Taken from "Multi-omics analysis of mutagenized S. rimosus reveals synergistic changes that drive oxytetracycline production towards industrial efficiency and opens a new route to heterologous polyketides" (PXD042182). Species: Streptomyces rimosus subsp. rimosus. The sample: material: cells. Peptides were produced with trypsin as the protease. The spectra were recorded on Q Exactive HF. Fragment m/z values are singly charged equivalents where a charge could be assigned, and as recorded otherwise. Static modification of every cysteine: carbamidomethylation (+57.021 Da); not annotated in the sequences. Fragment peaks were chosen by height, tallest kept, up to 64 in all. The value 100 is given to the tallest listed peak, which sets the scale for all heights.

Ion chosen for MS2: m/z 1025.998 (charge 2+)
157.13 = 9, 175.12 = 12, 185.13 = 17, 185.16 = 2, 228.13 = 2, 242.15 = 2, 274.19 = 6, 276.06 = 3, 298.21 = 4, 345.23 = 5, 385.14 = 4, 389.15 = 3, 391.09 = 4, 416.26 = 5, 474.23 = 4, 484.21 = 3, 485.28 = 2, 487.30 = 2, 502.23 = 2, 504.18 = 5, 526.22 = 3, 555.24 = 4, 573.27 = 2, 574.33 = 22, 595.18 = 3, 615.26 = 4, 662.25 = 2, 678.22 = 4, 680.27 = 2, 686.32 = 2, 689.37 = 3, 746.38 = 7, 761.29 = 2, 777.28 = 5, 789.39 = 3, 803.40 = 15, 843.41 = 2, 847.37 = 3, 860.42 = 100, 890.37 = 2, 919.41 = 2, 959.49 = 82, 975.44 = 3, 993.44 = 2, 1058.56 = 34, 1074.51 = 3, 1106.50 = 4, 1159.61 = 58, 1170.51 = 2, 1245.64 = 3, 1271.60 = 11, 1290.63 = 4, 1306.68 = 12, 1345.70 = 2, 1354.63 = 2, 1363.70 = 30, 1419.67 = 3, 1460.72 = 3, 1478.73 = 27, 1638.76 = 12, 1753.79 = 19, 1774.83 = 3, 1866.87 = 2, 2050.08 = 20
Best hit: ALLN[Deamidated]CDGFTVVGGGDSAAAVR [99%]
Molecular formula: C86H139N25O31S | Calculated mass: 2049.9790 Da | Intensity explained: 82% | Cleavages seen: 19 of 20 | Protein: Phosphoglycerate kinase (pgk, A0ABY3ZB14) | Position in protein: 347-367 | Protein's organism: Streptomyces rimosus | Neutral mass: 2049.981 Da
Peak annotations:
860.42	y10
959.49	y11
1159.61	y13
1058.56	y12
1363.70	y15
1478.73	y16
574.33	y6
1753.79	y18
185.13	b2
803.40	y9
175.12	y1
1638.76	y17
1306.68	y14
157.13	a2
746.38	y8
274.19	y2
416.26	y4
504.18	int LN[Deamidated]CD
345.23	y3
298.21	b3
391.09	int N[Deamidated]CD
389.15	int LN[Deamidated]C
975.44	b9-H2O
276.06	int N[Deamidated]C
689.37	y7
1460.72	y16-H2O
1866.87	y19
242.15	int AAV
573.27	b5
1345.70	y15-H2O
487.30	y5
843.41	y10-NH3
993.44	b9
502.23	int LLN[Deamidated]C